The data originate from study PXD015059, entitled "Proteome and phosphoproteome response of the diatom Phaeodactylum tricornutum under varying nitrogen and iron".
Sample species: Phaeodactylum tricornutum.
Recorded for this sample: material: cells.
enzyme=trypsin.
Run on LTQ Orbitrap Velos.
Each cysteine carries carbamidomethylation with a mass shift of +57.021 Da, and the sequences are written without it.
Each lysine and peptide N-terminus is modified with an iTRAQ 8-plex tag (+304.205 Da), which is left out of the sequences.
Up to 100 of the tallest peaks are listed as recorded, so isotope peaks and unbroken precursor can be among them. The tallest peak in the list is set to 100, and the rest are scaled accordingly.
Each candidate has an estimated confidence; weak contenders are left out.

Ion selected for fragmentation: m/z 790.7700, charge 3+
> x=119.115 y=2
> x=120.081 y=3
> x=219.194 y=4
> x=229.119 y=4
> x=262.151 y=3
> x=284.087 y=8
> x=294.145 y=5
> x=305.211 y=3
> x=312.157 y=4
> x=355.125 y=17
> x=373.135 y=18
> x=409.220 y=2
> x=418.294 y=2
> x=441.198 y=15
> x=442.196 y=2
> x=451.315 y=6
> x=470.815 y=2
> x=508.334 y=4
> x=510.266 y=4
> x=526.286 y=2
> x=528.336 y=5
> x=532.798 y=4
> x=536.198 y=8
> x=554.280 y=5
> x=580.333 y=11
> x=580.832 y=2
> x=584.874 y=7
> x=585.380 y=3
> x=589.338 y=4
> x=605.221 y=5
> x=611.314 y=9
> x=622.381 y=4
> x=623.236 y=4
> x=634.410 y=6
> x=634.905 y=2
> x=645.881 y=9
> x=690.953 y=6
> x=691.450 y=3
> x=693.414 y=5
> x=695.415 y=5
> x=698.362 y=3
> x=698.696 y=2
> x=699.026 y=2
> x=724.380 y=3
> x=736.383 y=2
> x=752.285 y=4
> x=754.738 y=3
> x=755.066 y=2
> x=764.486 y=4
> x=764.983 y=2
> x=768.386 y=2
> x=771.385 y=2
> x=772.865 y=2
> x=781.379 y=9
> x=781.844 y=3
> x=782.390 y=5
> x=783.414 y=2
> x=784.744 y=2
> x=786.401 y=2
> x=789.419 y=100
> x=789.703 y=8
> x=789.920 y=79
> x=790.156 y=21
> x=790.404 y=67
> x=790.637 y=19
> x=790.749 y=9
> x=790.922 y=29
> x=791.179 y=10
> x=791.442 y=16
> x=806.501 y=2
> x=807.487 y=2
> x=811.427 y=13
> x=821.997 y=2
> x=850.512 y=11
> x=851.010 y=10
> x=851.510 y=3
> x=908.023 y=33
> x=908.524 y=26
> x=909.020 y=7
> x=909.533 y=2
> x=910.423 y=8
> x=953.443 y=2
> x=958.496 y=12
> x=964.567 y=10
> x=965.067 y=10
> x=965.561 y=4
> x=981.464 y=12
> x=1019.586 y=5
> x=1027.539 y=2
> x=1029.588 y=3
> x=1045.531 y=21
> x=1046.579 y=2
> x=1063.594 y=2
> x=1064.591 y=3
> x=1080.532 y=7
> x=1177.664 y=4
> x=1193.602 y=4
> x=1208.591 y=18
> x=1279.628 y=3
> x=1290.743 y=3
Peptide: LTAQTTGSILVAEGSFDVTR
Posterior probability: 90%
Alternative assignments: none close
Modifications: only the fixed ones
Chemical formula: C96[13C]7H172N27[15N]O35
Precursor mass error: +5.8 ppm
Intensity explained: 7%
Bond coverage: 7 of 19
Protein's organism: Phaeodactylum tricornutum
Neutral mass: 2369.288 Da
Ion assignments: 119.115: reporter ion, 305.211: tag ion, 418.294: b1, 781.379: y7, 910.423: y8, 981.464: y9, 1046.579: b8-18, 1064.591: b8, 1080.532: y10, 1177.664: b9, 1193.602: y11, 1290.743: b10